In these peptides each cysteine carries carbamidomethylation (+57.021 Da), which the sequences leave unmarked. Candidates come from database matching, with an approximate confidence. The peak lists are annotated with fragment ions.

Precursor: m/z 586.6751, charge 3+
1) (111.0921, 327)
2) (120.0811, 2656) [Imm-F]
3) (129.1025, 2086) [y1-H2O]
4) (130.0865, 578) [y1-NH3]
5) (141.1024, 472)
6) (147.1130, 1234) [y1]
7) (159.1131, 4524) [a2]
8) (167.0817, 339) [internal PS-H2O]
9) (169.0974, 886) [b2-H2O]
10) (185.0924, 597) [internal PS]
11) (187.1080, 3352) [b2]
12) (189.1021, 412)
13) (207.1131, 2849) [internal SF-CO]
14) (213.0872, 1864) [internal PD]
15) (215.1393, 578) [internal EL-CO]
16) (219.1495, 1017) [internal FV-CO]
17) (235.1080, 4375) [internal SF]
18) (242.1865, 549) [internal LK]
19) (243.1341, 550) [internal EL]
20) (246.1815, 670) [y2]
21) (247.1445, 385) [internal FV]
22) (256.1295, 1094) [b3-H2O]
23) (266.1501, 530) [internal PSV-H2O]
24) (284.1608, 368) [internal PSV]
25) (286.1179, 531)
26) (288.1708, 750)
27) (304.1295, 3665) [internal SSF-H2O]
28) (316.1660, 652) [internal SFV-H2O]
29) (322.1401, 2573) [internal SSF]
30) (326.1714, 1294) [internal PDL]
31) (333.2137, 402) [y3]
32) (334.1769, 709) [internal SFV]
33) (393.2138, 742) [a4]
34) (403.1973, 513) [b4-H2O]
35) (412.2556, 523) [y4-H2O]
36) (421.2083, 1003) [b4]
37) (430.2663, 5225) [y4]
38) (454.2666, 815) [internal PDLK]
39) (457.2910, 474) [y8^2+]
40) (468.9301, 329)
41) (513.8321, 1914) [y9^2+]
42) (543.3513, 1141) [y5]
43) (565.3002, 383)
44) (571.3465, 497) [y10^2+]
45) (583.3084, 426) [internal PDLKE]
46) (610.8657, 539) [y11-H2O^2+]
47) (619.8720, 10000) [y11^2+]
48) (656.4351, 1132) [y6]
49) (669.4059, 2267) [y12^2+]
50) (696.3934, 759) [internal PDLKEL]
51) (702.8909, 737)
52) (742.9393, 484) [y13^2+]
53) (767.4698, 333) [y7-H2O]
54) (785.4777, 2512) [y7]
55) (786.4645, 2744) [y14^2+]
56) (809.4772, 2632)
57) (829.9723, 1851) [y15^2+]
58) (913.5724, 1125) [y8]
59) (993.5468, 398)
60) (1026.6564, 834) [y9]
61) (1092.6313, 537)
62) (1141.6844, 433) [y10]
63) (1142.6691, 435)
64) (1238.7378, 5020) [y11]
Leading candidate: VSSFVPDLKELLPSVK
Estimated confidence: confident, 99%
Mods: none | Molecular formula: C82H136N18O24 | Mass error: +3.4 ppm | Intensity explained: 91% | Cleavages seen: 15 of 15 | Protein match: Telomerase-binding protein EST1A (SMG6, Q86US8) | Residues: 1012-1027 | Residues the ladder does not order: none

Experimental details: Source organism: Homo sapiens. Proteolytic enzyme: trypsin. Fragmentation used: HCD.